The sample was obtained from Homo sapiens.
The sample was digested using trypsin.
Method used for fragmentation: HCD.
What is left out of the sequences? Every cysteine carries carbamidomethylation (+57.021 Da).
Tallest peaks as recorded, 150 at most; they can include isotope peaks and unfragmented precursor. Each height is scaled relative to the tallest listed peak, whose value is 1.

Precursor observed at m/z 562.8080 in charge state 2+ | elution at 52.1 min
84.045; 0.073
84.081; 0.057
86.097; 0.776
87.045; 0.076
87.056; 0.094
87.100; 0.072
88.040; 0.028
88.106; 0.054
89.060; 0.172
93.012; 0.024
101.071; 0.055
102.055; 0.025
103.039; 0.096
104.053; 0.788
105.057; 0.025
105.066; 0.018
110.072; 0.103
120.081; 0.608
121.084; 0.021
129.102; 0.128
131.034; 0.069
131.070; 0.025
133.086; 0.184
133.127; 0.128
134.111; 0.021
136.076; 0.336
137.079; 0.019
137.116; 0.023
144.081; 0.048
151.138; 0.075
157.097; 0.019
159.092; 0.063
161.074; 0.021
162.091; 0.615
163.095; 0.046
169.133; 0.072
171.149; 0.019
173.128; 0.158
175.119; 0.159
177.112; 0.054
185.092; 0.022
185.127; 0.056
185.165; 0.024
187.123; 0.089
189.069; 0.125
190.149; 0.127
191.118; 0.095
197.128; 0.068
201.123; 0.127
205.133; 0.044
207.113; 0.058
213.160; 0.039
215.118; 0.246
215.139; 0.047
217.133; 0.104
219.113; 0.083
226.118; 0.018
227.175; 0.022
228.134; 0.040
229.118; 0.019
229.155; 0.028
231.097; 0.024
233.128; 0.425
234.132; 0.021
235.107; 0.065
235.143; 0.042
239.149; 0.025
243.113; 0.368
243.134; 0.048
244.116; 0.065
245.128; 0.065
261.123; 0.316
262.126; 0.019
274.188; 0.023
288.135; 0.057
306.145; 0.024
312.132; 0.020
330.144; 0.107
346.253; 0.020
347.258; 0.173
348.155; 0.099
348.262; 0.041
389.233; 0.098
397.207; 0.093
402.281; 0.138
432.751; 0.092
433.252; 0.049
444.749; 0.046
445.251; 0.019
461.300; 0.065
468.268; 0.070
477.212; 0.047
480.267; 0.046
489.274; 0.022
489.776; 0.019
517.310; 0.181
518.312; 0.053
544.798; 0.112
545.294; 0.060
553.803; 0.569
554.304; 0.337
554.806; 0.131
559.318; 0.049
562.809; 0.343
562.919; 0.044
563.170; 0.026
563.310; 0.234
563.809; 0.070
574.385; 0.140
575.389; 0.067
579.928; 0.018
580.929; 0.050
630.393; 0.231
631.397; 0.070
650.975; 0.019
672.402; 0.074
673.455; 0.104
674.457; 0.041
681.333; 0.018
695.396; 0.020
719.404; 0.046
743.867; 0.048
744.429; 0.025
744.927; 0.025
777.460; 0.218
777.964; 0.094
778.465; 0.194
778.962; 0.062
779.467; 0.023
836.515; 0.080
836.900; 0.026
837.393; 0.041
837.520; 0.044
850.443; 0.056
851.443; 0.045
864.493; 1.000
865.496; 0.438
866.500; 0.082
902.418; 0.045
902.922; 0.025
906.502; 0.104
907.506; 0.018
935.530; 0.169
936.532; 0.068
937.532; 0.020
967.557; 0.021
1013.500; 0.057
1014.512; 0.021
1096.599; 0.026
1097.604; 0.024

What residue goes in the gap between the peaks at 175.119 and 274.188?
Gap 99.069: valine (V), residue mass 99.068.

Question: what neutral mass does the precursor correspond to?
The neutral mass is 1123.601 Da, from (m/z − 1.00728) × 2.

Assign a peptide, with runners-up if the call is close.
(ac)-FASFIDKVR - confident, 99%

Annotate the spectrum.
[(864.493, "y(7)"), (86.097, "L/I immonium"), (162.091, "a(1)"), (120.081, "F immonium"), (553.803, "parent-H2O++"), (865.496, "y(7) iso1"), (233.128, "a(2)"), (243.113, "b(2)-H2O"), (562.809, "parent++"), (554.304, "parent-H2O++ iso1"), (261.123, "b(2)"), (563.310, "parent++ iso1"), (630.393, "y(5)"), (777.460, "y(6)"), (778.465, "y(6) iso1"), (517.310, "y(4)"), (935.530, "y(8)"), (175.119, "y(1)"), (402.281, "y(3)"), (554.806, "parent-H2O++ iso2"), (201.123, "internal ID-CO"), (330.144, "b(3)-H2O"), (348.155, "b(3)"), (389.233, "y(6)++"), (432.751, "y(7)++"), (866.500, "y(7) iso2"), (87.100, "L/I immonium iso1"), (468.268, "y(8)++"), (563.809, "parent++ iso2"), (631.397, "y(5) iso1"), (936.532, "y(8) iso1"), (244.116, "b(2)-H2O iso1"), (235.107, "internal SF"), (207.113, "internal SF-CO"), (84.081, "K-NH3 immonium"), (288.135, "internal ASF-H2O"), (518.312, "y(4) iso1"), (433.252, "y(7)++ iso1"), (477.212, "b(4)-H2O"), (163.095, "a(1) iso1"), (88.040, "D immonium"), (306.145, "internal ASF"), (274.188, "y(2)"), (779.467, "y(6) iso2"), (121.084, "F immonium iso1"), (234.132, "a(2) iso1"), (937.532, "y(8) iso2"), (229.118, "internal ID"), (262.126, "b(2) iso1")]

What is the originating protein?
Keratin, type II cytoskeletal 73 (KRT73, Q86Y46), residues 143 to 151 (other genes whose proteins hold it: 18).

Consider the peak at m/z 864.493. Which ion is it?
m/z 864.493 is labelled y(7), which refers to the last 7 residues (SFIDKVR), charge 1+.

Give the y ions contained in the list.
y1, y2, y3, y4, y5, y6, y7 and y8.